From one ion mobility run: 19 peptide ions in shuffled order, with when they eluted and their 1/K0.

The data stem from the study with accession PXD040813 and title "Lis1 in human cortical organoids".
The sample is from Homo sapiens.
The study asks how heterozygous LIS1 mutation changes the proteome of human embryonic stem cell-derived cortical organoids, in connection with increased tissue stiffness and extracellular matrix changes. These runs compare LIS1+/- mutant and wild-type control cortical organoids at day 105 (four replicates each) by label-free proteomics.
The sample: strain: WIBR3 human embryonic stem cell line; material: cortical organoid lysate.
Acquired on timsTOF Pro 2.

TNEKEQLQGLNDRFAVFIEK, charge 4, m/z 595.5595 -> 1/K0 0.859, RT 56.9 min
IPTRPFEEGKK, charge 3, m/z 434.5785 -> 1/K0 0.698, RT 11.7 min
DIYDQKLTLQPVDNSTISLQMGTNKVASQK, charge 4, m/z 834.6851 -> 1/K0 1.010, RT 60.6 min
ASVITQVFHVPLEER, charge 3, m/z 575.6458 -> 1/K0 0.752, RT 62.1 min
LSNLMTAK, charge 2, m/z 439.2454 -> 1/K0 0.762, RT 19.4 min
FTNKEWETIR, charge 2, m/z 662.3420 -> 1/K0 0.937, RT 29.1 min
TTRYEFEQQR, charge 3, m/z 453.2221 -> 1/K0 0.725, RT 12.3 min
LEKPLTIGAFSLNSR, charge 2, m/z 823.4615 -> 1/K0 1.120, RT 50.8 min
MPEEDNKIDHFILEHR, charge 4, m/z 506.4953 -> 1/K0 0.719, RT 42.6 min
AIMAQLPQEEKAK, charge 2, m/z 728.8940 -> 1/K0 0.991, RT 26.3 min
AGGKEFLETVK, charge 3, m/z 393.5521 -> 1/K0 0.747, RT 22.8 min
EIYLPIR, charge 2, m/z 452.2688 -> 1/K0 0.817, RT 49.4 min
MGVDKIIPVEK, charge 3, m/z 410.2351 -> 1/K0 0.733, RT 39.4 min
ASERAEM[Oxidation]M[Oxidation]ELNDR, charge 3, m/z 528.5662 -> 1/K0 0.775, RT 8.5 min
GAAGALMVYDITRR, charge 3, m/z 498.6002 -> 1/K0 0.767, RT 47.9 min
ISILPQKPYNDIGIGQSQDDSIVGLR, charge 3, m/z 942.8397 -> 1/K0 0.976, RT 67.1 min
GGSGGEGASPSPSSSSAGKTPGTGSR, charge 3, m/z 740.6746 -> 1/K0 0.912, RT 9.1 min
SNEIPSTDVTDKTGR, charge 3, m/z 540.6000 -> 1/K0 0.776, RT 21.4 min
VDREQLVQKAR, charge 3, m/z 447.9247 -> 1/K0 0.746, RT 9.2 min